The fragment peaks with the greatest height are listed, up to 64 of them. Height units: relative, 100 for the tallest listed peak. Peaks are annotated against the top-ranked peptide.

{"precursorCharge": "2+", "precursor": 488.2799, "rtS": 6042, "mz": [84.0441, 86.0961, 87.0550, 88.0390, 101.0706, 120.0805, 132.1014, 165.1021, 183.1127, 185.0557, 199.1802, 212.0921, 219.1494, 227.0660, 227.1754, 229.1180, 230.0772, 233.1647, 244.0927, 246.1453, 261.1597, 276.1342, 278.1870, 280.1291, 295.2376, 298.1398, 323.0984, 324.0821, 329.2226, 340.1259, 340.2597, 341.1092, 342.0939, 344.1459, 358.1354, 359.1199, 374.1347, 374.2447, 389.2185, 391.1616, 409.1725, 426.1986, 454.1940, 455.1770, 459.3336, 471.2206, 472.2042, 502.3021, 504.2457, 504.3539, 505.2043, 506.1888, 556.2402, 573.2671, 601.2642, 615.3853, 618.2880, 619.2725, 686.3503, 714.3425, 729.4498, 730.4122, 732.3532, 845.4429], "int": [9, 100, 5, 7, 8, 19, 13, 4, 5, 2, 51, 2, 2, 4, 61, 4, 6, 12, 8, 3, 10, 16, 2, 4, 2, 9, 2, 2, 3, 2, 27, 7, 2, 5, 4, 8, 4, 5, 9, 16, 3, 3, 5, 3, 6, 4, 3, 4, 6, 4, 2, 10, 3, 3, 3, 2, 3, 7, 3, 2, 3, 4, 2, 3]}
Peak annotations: y1 = 132.1014; y2 = 246.1453; b2 = 227.1754; b3 = 340.2597; b5 = 615.3853; b6 = 730.4122; y2-NH3 = 229.1180; y3-NH3 = 344.1459; y4-H2O = 471.2206; y4-NH3 = 472.2042; y5-H2O = 618.2880; y5-NH3 = 619.2725; y6-NH3 = 732.3532; y7-NH3 = 845.4429; a2 = 199.1802; internal-DN = 230.0772; internal-LF-CO = 233.1647; internal-QD = 244.0927; internal-LF = 261.1597; internal-FQ = 276.1342; internal-QDN = 358.1354; internal-LLF = 374.2447; internal-LFQ = 389.2185; internal-FQD = 391.1616; internal-LLFQ = 502.3021; internal-LFQD = 504.2457; internal-FQDN = 505.2043; Imm-Q-NH3 = 84.0441; Imm-L/I = 86.0961; Imm-N = 87.0550; Imm-D = 88.0390; Imm-Q = 101.0706; Imm-F = 120.0805
Candidate: LLLFQDNL
Chance of being right: 99%
Chemical formula: C46H74N10O13; Share of listed intensity explained: 79%; Bond coverage: 5 of 7; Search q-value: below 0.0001; From protein: Uncharacterized protein (TGME49_260180, A0A125YTD8); Location: 150-157; Protein's organism: Toxoplasma gondii; Observed mass: 974.545 Da; Residues the ladder does not order: F4-Q5

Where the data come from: organism=Toxoplasma gondii ME49. Sample conditions: strain: ME49; extract: in-gel tryptic digest. Digestion protease: trypsin. The peptides were measured on Orbitrap Eclipse.